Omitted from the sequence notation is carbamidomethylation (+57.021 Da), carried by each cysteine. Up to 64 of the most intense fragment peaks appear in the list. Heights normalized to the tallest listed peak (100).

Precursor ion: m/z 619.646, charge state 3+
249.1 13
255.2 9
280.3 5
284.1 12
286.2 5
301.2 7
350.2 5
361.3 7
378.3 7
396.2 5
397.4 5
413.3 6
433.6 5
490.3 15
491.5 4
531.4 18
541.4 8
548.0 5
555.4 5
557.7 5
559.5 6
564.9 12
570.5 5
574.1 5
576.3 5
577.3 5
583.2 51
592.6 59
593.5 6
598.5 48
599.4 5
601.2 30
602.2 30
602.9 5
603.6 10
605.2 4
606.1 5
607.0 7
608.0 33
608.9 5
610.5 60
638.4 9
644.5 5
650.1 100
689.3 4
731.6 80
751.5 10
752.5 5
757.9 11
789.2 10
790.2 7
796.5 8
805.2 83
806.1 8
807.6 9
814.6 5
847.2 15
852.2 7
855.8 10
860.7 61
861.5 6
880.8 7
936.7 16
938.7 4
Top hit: M(ox)TFYPSAYELIQLHK (firm, 99%)
PTMs: oxidation on M1
Formula: C87H129N19O24S
Calculated monoisotopic mass: 1855.9179 Da
Backbone bonds with an ion: 6 of 14
Observed mass: 1855.916 Da
Order not fixed by the main ion series: M1-T2, P5-E9, I11-L13, H14-K15
Matched peaks: [(284.1, "y2 +HK"), (638.4, "y5 +IQL"), (751.5, "y6 +L"), (650.1, "y11²⁺"), (731.6, "y12²⁺ +Y"), (805.2, "y13²⁺ +F"), (249.1, "b2 +M(ox)T"), (396.2, "b3 +F"), (610.5, "b10²⁺"), (601.2, "y10²⁺ or b10-H2O²⁺"), (855.8, "y14²⁺ or b14²⁺"), (752.5, "y6 iso1")]

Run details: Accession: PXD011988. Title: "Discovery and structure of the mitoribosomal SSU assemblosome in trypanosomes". Derived from Trypanosoma brucei brucei TREU927. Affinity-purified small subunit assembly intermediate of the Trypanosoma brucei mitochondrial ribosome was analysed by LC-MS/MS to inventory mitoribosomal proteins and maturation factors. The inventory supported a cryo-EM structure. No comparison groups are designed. Proteolysis was carried out with trypsin. The spectra were recorded on LTQ Orbitrap Elite. MS2 resolution: low (0.5 m/z tolerance).